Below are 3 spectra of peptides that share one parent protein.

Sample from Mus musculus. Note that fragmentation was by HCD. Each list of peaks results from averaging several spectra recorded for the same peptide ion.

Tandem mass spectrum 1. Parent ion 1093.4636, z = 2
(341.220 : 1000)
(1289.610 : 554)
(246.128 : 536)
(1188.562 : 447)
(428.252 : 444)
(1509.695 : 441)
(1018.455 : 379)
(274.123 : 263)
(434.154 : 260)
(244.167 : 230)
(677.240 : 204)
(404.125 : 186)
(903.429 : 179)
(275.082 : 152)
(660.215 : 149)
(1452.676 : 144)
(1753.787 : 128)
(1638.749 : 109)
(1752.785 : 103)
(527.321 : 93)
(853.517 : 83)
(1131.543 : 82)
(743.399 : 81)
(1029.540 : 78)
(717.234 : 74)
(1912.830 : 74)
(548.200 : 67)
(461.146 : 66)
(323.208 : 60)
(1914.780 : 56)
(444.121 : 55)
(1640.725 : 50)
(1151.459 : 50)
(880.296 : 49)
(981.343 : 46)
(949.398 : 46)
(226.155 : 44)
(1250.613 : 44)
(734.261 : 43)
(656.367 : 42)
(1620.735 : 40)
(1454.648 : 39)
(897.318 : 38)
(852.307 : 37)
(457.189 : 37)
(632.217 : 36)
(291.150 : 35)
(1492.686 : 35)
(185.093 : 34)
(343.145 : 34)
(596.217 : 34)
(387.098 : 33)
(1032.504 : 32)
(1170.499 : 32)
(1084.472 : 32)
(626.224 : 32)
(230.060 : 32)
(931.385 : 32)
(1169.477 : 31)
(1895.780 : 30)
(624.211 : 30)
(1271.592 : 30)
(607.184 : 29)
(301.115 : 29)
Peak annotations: 244.17 (y(2) +PK), 341.22 (y(3) +P), 428.25 (y(4) +S), 527.32 (y(5) +V), 656.37 (y(6) +E), 743.40 (y(7) +S), 903.43 (y(8) +C[Carbamidomethyl]), 1018.46 (y(9) +D), 1131.54 (y(10) +I), 1188.56 (y(11) +G), 1289.61 (y(12) +T), 1452.68 (y(13) +Y), 1509.70 (y(14) +G), 1638.75 (y(15) +E), 1752.79 (y(16) +N), 1912.83 (y(17) +C[Carbamidomethyl]), 274.12 (b(2) +C[Carbamidomethyl]I), 434.15 (b(3) +C[Carbamidomethyl]), 548.20 (b(4) +N), 677.24 (b(5) +E), 734.26 (b(6) +G), 226.16 (y(2)-H2O), 323.21 (y(3)-H2O), 1271.59 (y(12)-H2O), 1620.74 (y(15)-H2O), 1895.78 (y(17)-NH3), 660.22 (b(5)-NH3), 717.23 (b(6)-NH3), 880.30 (b(7)-NH3), 981.34 (b(8)-NH3), 1151.46 (b(10)-NH3), 246.13 (a(2)), 1084.47 (p-H2O++), 185.09 (int SP), 275.08 (int C[Carbamidomethyl]N), 301.12 (int NEG), 404.13 (int C[Carbamidomethyl]NE), 461.15 (int C[Carbamidomethyl]NEG), 1753.79 (y(16) 13C)
Rank 1: C[Carbamidomethyl]IC[Carbamidomethyl]NEGYTGIDC[Carbamidomethyl]SEVSPPK
Confidence in the match: high
Next best: none close

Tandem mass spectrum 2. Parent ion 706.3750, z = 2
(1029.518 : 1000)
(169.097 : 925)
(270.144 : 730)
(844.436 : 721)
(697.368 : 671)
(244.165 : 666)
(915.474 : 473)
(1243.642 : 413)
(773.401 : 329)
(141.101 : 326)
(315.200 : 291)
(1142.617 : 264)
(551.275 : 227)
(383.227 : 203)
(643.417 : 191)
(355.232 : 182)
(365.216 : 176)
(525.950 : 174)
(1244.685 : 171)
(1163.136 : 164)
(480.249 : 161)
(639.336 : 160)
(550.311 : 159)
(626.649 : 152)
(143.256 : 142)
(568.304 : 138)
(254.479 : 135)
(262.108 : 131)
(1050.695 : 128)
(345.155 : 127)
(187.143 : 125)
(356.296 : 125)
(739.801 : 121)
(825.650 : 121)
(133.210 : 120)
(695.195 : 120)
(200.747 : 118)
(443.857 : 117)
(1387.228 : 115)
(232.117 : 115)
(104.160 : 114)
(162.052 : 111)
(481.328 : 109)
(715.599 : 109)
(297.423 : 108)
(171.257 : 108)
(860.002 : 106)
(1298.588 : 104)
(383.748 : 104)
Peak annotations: 244.17 (y(2) +PK), 315.20 (y(3) +A), 773.40 (y(7)), 844.44 (y(8) +A), 915.47 (y(9) +A), 1029.52 (y(10) +N), 1243.64 (y(12) +TI), 169.10 (b(2) +PA), 270.14 (b(3) +T), 383.23 (b(4) +I), 568.30 (b(6) +NA), 639.34 (b(7) +A), 365.22 (b(4)-H2O), 480.25 (b(5)-NH3), 551.28 (b(6)-NH3), 141.10 (a(2)), 355.23 (a(4)), 697.37 (p-H2O++)
Rank 1: PATINAATEIDAPK
Confidence in the match: high
Next best: none close

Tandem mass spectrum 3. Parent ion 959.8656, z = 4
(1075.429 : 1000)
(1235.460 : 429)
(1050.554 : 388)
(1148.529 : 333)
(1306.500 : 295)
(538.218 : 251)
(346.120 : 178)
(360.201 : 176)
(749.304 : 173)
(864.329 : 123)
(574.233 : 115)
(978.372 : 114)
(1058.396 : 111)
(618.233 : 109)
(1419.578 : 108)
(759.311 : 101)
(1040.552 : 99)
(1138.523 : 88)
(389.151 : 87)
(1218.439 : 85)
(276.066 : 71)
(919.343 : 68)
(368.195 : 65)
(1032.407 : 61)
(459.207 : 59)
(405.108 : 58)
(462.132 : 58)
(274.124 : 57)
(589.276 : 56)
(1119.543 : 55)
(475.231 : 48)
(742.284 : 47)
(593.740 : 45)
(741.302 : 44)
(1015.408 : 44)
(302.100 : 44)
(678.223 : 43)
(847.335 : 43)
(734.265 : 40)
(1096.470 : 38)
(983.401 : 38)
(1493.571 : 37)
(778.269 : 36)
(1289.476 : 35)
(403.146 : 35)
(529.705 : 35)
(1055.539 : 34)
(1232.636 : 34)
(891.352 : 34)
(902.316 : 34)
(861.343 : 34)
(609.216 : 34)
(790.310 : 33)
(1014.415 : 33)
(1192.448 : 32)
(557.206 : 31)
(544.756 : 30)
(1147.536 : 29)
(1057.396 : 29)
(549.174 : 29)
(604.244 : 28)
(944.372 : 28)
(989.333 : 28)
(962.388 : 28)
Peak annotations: 360.20 (y(3) +QGR), 475.23 (y(4) +D), 589.28 (y(5) +N), 749.30 (y(6) +C[Carbamidomethyl]), 864.33 (y(7) +D), 978.37 (y(8) +N), 1075.43 (y(9) +P), 538.22 (y(9)++), 1235.46 (y(10) +C[Carbamidomethyl]), 618.23 (y(10)++), 1306.50 (y(11) +A), 1419.58 (y(12) +L), 346.12 (b(3) +GQC[Carbamidomethyl]), 459.21 (b(4) +L), 574.23 (b(5) +D), 759.31 (b(7) +GQ), 919.34 (b(8) +C[Carbamidomethyl]), 1192.45 (b(10) +IC[Carbamidomethyl]), 1493.57 (b(13) +DEG), 1058.40 (y(9)-NH3), 529.71 (y(9)-NH3++), 1218.44 (y(10)-NH3), 557.21 (b(5)-NH3), 741.30 (b(7)-H2O), 742.28 (b(7)-NH3), 902.32 (b(8)-NH3), 1014.42 (b(9)-H2O), 1015.41 (b(9)-NH3), 1289.48 (b(11)-H2O), 891.35 (a(8)), 274.12 (int C[Carbamidomethyl]L), 276.07 (int C[Carbamidomethyl]D), 302.10 (int DEG), 389.15 (int C[Carbamidomethyl]LD), 403.15 (int TGED), 405.11 (int C[Carbamidomethyl]DE), 462.13 (int C[Carbamidomethyl]DEG)
Rank 1: GQC[Carbamidomethyl]LDGQC[Carbamidomethyl]IC[Carbamidomethyl]DEGFTGEDC[Carbamidomethyl]SQLAC[Carbamidomethyl]PNDC[Carbamidomethyl]NDQGR
Confidence in the match: high
Next best: none close

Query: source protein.
Tenascin (Tnc, Q80YX1).